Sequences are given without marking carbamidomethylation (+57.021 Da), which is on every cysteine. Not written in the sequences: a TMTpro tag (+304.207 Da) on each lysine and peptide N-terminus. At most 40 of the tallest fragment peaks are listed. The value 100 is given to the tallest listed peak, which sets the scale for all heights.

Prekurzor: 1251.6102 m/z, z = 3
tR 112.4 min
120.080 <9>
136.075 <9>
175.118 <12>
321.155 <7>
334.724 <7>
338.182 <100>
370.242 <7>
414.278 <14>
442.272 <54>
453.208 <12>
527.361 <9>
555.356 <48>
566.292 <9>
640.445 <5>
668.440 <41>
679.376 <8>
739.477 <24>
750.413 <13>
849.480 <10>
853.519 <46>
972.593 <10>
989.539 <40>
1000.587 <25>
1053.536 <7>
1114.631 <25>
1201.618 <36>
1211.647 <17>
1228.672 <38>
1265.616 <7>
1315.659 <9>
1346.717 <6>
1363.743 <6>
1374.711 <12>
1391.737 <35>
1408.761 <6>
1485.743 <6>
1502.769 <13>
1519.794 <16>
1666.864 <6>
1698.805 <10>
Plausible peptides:
1. HILANFNNYQFFIGENM(+15.99)NPDGM(+15.99)VALLDYR - firm
Mods: oxidation on M17 and oxidation on M22
Molecular formula: C163[13C]7H251N41[15N]2O49S2
Theoretical neutral mass: 3751.8088 Da
Error: -0.0 ppm
Bonds covered: 20 of 28
Order taken from the database: F12-N18, P19-D20, G21-M22
Marked peaks: {"120.080": "imm(F)", "136.075": "imm(Y)", "175.118": "y1", "321.155": "y2-17", "334.724": "b3^2", "338.182": "y2", "370.242": "b4^2", "414.278": "a1", "442.272": "b1", "453.208": "y3", "527.361": "a2", "555.356": "b2", "566.292": "y4", "640.445": "a3", "668.440": "b3", "679.376": "y5", "739.477": "b4", "750.413": "y6", "849.480": "y7", "853.519": "b5", "972.593": "a6", "989.539": "y9-64", "1000.587": "b6", "1053.536": "y9", "1114.631": "b7", "1201.618": "y11-64", "1211.647": "b8-17", "1228.672": "b8", "1265.616": "y11", "1315.659": "y12-64", "1363.743": "a9", "1374.711": "b9-17", "1391.737": "b9", "1502.769": "b10-17", "1519.794": "b10", "1666.864": "b11"}

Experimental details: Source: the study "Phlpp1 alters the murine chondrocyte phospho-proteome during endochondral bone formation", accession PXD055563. Sampled organism(s): Mus musculus. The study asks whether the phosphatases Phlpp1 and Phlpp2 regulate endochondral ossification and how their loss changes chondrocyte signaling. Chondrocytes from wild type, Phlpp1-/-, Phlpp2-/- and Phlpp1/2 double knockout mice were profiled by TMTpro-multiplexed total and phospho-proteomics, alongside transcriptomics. The sample: material: chondrocytes; extract: total protein (unenriched); fraction: 01. The protease used was trypsin. These spectra were measured on Orbitrap Fusion Lumos.